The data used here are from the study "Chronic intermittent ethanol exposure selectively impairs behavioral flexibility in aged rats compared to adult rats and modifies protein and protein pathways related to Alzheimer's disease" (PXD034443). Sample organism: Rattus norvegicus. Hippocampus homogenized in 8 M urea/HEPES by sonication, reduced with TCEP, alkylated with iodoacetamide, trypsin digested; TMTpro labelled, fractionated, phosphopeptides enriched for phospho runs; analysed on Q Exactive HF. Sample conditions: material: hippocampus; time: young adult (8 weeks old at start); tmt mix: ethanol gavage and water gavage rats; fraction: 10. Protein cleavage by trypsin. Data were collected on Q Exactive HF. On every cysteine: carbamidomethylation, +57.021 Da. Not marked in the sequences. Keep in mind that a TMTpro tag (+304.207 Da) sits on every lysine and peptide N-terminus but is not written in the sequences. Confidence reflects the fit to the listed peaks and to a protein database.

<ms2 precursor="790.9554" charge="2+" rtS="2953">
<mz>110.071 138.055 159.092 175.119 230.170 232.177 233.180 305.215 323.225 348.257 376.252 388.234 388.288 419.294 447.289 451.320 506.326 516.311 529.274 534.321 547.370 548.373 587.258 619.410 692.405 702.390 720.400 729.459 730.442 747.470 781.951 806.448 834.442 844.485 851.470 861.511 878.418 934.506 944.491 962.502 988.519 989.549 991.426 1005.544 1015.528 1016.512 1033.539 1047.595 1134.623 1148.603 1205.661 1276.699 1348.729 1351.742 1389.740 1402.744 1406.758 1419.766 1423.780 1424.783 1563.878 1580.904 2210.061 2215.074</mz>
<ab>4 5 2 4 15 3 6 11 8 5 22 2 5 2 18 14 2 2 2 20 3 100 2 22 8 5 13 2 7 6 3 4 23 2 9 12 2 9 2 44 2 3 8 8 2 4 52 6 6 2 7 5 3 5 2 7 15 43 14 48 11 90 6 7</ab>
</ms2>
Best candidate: AASWNQAPK
Match probability: 0.99
Next best: none in contention
Modifications: only the fixed ones; Formula: C59[13C]14H115N15[15N]4O19; Monoisotopic mass: 1579.8968 Da; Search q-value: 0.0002; Protein match: Synaptotagmin-13 (Syt13, Q925B5); Location: 153-161; Measured neutral mass: 1579.896 Da; Residues whose order the peaks leave open: none
What each peak is: imm W = 159.092, whole tag = 305.215, a1 = 348.257, b1 = 376.252, a2 = 419.294, b2 = 447.289, y1 = 451.320, a3 = 506.326, b3-H2O = 516.311, b3 = 534.321, y2 = 548.373, y3 = 619.410, a4 = 692.405, b4-H2O = 702.390, b4 = 720.400, y4-H2O = 729.459, y4-NH3 = 730.442, y4 = 747.470, precursor-H2O^2+ = 781.951, a5 = 806.448, b5 = 834.442, y5-NH3 = 844.485, y5 = 861.511, a6 = 934.506, b6-H2O = 944.491, b6 = 962.502, a7 = 1005.544, b7-H2O = 1015.528, b7-NH3 = 1016.512, b7 = 1033.539, y6 = 1047.595, y7 = 1134.623, y8 = 1205.661, precursor = 1580.904